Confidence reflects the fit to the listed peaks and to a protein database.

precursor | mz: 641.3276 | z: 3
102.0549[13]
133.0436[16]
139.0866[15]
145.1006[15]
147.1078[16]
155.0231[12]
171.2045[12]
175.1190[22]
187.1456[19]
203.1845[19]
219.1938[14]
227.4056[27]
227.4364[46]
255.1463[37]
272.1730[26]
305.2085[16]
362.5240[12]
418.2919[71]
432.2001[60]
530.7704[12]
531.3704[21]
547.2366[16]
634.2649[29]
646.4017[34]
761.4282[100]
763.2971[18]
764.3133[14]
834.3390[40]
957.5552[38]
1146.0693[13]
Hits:
  (+304.21)-ILDDLTIAESN(+0.98)C(+57.02)PR, 0.99
Elemental formula: C74[13C]7H136N21[15N]O29S
Error: -8.3 ppm
Bond coverage: 11 of 13
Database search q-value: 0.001
Neutral mass: 1920.961 Da
Residues the ladder does not order: L5-I7
Assignments: imm(E) 102.0549, imm(C(cam)) 133.0436, y1 175.1190, y2-NH3 255.1463, y2 272.1730, whole tag 305.2085, b1 418.2919, y3 432.2001, b2 531.3704, y4 547.2366, y5 634.2649, b3 646.4017, b4 761.4282, y6 763.2971, y7 834.3390, b6-H2O 957.5552

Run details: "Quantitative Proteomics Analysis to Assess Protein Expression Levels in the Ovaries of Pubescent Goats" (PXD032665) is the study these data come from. Organism of origin: Capra hircus. The sample: strain: Anhui white goat; material: ovary; itraq mix: prepubertal and pubertal ovaries. Protease: trypsin. Instrument = Q Exactive HF.